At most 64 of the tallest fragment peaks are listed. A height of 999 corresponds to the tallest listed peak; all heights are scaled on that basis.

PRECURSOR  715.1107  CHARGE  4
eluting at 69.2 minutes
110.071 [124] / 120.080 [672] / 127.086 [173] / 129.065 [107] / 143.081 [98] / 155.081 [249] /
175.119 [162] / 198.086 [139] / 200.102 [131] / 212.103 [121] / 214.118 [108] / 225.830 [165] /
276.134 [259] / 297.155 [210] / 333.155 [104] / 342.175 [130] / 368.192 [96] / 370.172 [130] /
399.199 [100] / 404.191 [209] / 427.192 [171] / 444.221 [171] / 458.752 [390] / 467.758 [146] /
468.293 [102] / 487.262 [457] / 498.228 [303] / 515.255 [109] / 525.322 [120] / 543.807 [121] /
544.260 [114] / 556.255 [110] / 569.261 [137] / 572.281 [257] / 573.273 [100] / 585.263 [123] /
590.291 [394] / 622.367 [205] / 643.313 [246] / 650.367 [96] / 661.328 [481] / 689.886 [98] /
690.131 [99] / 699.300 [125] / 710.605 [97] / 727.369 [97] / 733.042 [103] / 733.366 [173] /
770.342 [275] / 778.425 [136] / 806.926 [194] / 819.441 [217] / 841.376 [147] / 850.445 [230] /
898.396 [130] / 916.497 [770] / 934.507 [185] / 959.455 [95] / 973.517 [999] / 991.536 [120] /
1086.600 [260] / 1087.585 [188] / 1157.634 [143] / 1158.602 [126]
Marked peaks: no assignments
ID: unidentified
Observed mass: 2856.414 Da

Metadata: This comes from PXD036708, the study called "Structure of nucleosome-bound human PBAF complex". Sampled organism(s): Homo sapiens. Recorded for this sample: strain: Expi293F; material: purified recombinant PBAF complex bound to acetylated nucleosome; treatment: DSS cross-linking with ADP-BeF3. Digestion was done with trypsin. MS/MS on Q Exactive, fragmentation by HCD.